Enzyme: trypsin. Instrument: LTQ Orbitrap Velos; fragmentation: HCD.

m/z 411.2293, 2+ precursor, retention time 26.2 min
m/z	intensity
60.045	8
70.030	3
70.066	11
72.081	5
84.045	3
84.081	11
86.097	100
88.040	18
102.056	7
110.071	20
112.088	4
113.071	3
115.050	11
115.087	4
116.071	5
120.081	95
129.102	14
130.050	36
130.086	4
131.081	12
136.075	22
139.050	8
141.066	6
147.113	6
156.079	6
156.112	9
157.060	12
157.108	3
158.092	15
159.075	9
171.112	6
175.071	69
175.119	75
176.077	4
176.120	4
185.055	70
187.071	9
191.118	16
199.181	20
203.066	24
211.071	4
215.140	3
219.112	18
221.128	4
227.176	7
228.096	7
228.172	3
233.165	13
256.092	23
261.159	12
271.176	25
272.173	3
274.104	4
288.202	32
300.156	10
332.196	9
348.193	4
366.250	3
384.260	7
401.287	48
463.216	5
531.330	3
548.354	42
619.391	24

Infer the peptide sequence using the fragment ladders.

Neutral precursor mass: 820.444 Da, from m/z 411.2293 at charge 2+.

The y-ion series, read from the C-terminus, with a start of 19.018 (water plus a proton):
y1 175.119: +156.101 = R
y2 288.202: +113.083 = L/I
y3 401.287: +113.085 = L/I
y4 548.354: +147.067 = F
y5 619.391: +71.037 = A
From the final y ion to the whole peptide (MH+): 202.06 = perhaps A + M, or D + S (order unknown)

Reading from the N-terminal end, the b series starts at a proton (1.007):
b2 203.066: +202.059 = perhaps A + M, or D + S (order unknown)
b3 274.104: +71.038 = A

Putting the steps together: [202.059 Da]AFLLR. This is not a full sequence. Any L could be I.

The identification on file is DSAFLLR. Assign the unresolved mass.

202.059: DS, 202.059 by calculation
Whole peptide: calculated 820.444 Da, measured 820.444.

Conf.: confident
Identified fragments: S immonium at 60.045, L/I immonium at 86.097, a1 at 88.040, R-NH3 immonium at 112.088, F immonium at 120.081, internal SA-CO at 131.081, internal SA-H2O at 141.066, y1-H2O at 157.108, y1-NH3 at 158.092, internal SA at 159.075, a2 at 175.071, y1 at 175.119, a2 13C at 176.077, y1 13C at 176.120, b2-H2O at 185.055, internal AF-CO at 191.118, internal LL-CO at 199.181, b2 at 203.066, internal AF at 219.112, internal LL at 227.176, internal FL-CO at 233.165, b3-H2O at 256.092, internal FL at 261.159, y2-NH3 at 271.176, b3 at 274.104, y2 at 288.202, internal AFL at 332.196, y3-NH3 at 384.260, y3 at 401.287, y4-NH3 at 531.330, y4 at 548.354, y5 at 619.391